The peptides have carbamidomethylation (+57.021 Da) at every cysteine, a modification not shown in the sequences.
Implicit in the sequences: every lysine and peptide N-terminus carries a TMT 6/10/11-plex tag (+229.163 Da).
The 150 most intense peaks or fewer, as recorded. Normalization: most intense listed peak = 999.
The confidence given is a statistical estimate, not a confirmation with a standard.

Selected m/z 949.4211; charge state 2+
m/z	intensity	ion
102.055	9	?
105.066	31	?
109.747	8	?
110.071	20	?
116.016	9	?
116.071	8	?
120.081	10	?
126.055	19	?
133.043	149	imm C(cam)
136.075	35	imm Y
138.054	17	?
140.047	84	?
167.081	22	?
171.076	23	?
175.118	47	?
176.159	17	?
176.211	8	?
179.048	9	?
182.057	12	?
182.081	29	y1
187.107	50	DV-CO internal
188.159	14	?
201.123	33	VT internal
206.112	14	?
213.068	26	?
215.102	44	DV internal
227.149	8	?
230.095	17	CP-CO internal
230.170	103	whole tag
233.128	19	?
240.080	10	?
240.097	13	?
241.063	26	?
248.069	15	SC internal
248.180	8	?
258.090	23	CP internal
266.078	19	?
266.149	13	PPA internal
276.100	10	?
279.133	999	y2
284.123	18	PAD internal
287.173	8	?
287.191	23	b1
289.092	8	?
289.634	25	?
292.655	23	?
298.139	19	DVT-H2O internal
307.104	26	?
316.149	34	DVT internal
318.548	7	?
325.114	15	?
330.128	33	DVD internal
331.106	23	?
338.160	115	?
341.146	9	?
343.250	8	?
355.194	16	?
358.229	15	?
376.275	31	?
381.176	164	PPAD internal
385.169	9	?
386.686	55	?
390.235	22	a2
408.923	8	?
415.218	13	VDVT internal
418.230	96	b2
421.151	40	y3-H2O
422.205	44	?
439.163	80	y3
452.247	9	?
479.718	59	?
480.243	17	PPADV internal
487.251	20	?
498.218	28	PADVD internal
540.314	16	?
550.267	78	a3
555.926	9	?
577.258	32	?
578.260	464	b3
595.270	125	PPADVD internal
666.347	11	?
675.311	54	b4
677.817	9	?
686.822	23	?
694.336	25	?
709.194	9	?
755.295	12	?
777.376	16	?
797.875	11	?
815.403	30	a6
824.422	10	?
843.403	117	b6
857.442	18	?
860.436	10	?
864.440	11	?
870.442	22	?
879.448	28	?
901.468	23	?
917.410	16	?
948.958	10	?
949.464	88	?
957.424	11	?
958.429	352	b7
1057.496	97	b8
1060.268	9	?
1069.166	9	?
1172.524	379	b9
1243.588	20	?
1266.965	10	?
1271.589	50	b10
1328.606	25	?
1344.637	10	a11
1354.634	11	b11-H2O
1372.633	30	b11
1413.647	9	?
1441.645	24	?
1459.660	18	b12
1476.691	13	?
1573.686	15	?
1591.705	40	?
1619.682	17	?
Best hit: GMCPPADVDVTSCPY
Confidence in the match: 99%
Also possible: none in contention
PTMs: only the fixed ones
Elemental formula: C77[13C]4H125N18[15N]O27S3
Monoisotopic mass: 1896.8259 Da
Mass error: +0.9 ppm
Matched intensity: 70%
Bonds covered: 13 of 14
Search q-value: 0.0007
Termini: one end was not made by the enzyme
Stretches of unproven order: P5-A6

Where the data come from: Species: Nematostella vectensis. Experimental condition: material: decellularized mesoglea (extracellular matrix). Digested with trypsin. Data acquired on Q Exactive.